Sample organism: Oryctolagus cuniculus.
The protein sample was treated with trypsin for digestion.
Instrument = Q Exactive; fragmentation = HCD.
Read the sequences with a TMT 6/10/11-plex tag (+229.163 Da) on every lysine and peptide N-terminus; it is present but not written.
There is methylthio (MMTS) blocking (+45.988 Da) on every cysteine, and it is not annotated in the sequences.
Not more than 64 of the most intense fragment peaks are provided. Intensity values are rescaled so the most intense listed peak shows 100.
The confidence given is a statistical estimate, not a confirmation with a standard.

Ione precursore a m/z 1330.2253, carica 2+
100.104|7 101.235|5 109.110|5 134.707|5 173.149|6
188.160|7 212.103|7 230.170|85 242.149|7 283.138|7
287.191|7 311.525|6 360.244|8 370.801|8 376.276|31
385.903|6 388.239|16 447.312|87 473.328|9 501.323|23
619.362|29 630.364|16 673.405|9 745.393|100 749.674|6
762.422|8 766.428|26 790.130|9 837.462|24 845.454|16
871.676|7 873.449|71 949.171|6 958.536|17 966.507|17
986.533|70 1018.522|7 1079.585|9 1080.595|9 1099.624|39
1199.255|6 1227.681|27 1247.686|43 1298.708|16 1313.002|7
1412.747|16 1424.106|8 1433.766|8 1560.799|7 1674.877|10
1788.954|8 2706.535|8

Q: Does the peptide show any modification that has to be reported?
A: Yes, list deamidation on N19.

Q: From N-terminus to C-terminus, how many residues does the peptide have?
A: 21 amino acid residues.

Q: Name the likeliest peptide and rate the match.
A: GTLEDQIIQANPALEAFGN[+0.9840]AK
Chance of being right: 98%

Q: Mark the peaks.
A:
212.10 → NP internal
230.17 → whole tag
242.15 → QI internal
283.14 → ANP internal
287.19 → b1
360.24 → a2
376.28 → y1
388.24 → b2
447.31 → y2
473.33 → a3
501.32 → b3
619.36 → y4
630.36 → b4
745.39 → b5
766.43 → y5
837.46 → y6
845.45 → a6
873.45 → b6
958.54 → a7
966.51 → y7
986.53 → b7
1079.59 → y8
1080.60 → y8+i
1099.62 → b8
1227.68 → b9
1247.69 → y10
1298.71 → b10
1412.75 → b11

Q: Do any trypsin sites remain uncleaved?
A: No.

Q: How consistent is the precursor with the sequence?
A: The mass error is +3.4 ppm, as the calculated m/z is 1330.2208.